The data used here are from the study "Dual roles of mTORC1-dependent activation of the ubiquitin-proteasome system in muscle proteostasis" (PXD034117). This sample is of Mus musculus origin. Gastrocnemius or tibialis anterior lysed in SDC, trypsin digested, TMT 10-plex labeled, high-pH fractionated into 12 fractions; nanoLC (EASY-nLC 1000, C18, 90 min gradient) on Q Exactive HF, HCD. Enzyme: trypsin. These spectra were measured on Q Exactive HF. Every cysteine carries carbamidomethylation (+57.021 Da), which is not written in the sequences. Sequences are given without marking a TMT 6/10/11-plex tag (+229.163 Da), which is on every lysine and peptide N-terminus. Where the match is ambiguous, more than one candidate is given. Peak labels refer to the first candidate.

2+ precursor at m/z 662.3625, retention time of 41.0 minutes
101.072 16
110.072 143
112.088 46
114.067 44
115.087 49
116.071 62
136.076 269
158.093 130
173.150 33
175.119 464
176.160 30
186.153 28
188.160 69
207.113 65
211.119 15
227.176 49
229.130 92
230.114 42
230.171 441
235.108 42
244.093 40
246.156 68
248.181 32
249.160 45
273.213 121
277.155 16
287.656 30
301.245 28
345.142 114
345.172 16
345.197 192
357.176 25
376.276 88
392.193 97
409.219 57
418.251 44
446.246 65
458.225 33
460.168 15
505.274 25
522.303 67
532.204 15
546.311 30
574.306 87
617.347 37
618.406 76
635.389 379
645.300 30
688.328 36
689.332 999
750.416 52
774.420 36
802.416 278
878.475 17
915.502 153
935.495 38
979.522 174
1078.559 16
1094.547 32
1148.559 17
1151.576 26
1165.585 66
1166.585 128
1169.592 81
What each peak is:
175.119  y1
246.156  y2
409.219  y3
522.303  y4
635.389  y5
750.416  y6
878.475  y7
979.522  y8
345.197  b1
446.246  b2
574.306  b3
689.332  b4
802.416  b5
915.502  b6
1078.559  b7
158.093  y1-NH3
229.130  y2-NH3
392.193  y3-NH3
505.274  y4-NH3
418.251  a2
546.311  a3
774.420  a5
207.113  internal YA-CO
227.176  internal IL
230.114  internal TQ
235.108  internal YA
244.093  internal QD
249.160  internal LY-CO
277.155  internal LY
345.142  internal TQD
357.176  internal QDI
458.225  internal TQDI
101.072  immonium Q
112.088  immonium R-NH3
136.076  immonium Y
230.171  intact tag
Match: DTQDILYAR 99%
Formula: C55[13C]4H95N14[15N]O19; Theoretical neutral mass: 1322.7033 Da; Precursor error: +5.4 ppm; Explained intensity: 77%; Bond coverage: 8 of 8; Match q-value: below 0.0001; Precursor neutral mass: 1322.710 Da